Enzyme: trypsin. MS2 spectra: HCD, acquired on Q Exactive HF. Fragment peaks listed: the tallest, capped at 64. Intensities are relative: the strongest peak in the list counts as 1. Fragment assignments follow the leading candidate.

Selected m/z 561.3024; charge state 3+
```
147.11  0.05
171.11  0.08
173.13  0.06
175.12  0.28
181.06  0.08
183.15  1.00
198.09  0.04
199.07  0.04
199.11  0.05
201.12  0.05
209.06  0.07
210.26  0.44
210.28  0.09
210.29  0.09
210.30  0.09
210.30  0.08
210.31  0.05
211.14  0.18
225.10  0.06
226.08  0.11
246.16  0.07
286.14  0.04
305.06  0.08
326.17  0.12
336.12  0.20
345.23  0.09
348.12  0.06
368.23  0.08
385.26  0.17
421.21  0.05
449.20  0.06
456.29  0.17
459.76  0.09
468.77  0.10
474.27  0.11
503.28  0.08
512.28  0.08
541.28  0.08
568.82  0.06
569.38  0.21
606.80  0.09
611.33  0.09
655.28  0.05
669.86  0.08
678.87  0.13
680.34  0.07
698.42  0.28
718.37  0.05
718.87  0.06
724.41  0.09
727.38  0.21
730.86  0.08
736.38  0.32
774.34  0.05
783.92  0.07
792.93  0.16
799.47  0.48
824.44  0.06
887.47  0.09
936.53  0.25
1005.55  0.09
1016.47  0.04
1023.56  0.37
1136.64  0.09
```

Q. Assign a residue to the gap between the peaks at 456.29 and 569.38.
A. They sit 113.09 apart, and that matches leucine or isoleucine (L/I) (residue mass 113.08).

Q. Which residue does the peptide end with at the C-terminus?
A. Arginine (R)

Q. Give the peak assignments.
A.
m/z 173.13: int LS-CO
m/z 175.12: y1
m/z 183.15: a2
m/z 201.12: int LS
m/z 211.14: b2
m/z 225.10: int SH
m/z 286.14: int IDG
m/z 326.17: b3
m/z 336.12: int DGY
m/z 368.23: y3-NH3
m/z 385.26: y3
m/z 421.21: int GYLS
m/z 449.20: int IDGY
m/z 456.29: y4
m/z 459.76: y8-H2O++
m/z 468.77: y8++
m/z 503.28: y9-H2O++
m/z 512.28: y9++
m/z 568.82: y10++
m/z 569.38: y5
m/z 669.86: y12-H2O++
m/z 678.87: y12++
m/z 698.42: y6
m/z 727.38: y13-H2O++
m/z 736.38: y13++
m/z 783.92: y14-H2O++
m/z 792.93: y14++
m/z 799.47: y7
m/z 936.53: y8
m/z 1005.55: y9-H2O
m/z 1023.56: y9
m/z 1136.64: y10

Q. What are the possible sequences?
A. PIDGYLSHTELAPLR (very strong, 99%)

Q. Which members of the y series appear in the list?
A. y1, y3, y4, y5, y6, y7, y8, y9, y10, y12, y13 and y14.

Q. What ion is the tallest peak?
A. Ion a2 is the peak at m/z 183.15: the first 2 residues (PI), charge 1+, minus CO.

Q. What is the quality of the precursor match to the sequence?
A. By calculation the m/z is 561.3018, which means an error of +1.1 ppm.